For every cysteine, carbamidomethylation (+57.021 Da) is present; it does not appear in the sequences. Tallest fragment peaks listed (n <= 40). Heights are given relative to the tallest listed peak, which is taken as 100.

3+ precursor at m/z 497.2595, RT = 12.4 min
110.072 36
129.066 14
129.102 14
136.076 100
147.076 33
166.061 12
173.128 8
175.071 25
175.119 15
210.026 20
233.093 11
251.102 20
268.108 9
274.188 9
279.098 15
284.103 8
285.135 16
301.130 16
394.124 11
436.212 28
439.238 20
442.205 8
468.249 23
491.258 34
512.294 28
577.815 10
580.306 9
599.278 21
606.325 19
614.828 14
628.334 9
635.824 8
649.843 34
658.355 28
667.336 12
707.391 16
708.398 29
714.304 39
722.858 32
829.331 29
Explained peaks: y1 = 175.119 | y12^2 = 614.828 | y13^2 = 658.355 | y13^3 = 439.238 | y14^3 = 468.249 | b2 = 175.071 | y10-17^2 = 512.294 | y11-17^2 = 577.815 | y12-17^2 = 606.325 | y13-17^2 = 649.843 | a2 = 147.076 | prec-18^3 = 491.258
Suggested sequence: SSSGMGGR(+14.02)APLSRGR 20%; or SSSGMGGRAPLSR(+14.02)GR 15%
Same sequence; the site is what is uncertain.
Precursor neutral mass: 1488.757 Da

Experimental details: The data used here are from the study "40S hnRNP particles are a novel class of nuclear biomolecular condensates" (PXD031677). The sample originates from Homo sapiens. enzyme=trypsin.